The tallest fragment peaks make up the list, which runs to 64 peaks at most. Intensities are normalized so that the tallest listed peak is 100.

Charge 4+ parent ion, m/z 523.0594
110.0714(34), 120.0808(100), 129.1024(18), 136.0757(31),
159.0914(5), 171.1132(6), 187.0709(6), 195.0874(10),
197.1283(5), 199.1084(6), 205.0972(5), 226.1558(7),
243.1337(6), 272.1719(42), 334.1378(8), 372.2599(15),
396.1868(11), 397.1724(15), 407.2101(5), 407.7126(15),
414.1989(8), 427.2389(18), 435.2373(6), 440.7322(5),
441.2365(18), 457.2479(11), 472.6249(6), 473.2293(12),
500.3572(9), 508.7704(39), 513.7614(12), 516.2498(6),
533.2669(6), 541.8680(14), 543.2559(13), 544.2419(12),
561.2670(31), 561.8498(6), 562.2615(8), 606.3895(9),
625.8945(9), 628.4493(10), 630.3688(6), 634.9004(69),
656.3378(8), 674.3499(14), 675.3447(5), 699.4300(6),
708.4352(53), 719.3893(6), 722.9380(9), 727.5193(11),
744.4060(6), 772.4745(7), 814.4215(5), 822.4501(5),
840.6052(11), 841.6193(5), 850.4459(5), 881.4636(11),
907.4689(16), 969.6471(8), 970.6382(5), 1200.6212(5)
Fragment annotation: 120.08 [Imm-F] | 129.10 [y1-18] | 171.11 [int LG] | 187.07 [int GE] | 205.10 [int FG] | 226.16 [int KP] | 243.13 [int EL] | 334.14 [int FGE] | 372.26 [y3] | 396.19 [b4-18] | 397.17 [b4-17] | 414.20 [b4] | 472.62 [y12^3] | 500.36 [y4] | 541.87 [y9^2] | 543.26 [b5-18] | 544.24 [b5-17] | 561.27 [b5] | 606.39 [y10^2] | 625.89 [y11-18^2] | 628.45 [y5] | 634.90 [y11^2] | 656.34 [b6-18] | 674.35 [b6] | 699.43 [y12-18^2] | 708.44 [y12^2] | 727.52 [y6] | 840.61 [y7] | 969.65 [y8]
Proposed sequence: QLGDFLFGELELVKKPKK, probability 0.99
Modified residues: none
Molecular formula: C99H161N23O26
Calculated mass: 2088.1983 Da
Precursor mass error: +4.9 ppm
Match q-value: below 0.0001
Protein: DNA polymerase I (polA, B2UNN5)
Residues: 601-618
Protein's organism: Akkermansia muciniphila
Neutral mass: 2088.208 Da

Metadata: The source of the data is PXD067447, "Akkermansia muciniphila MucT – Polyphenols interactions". Organism(s): Akkermansia muciniphila ATCC BAA-835. The sample: strain: MucT (ATCC BAA-835); material: cells; medium: basal medium; treatment: vehicle control; time: 21 h. The proteins were cleaved with trypsin. The measurements used Orbitrap Exploris 480 as the mass spectrometer and HCD for fragmentation.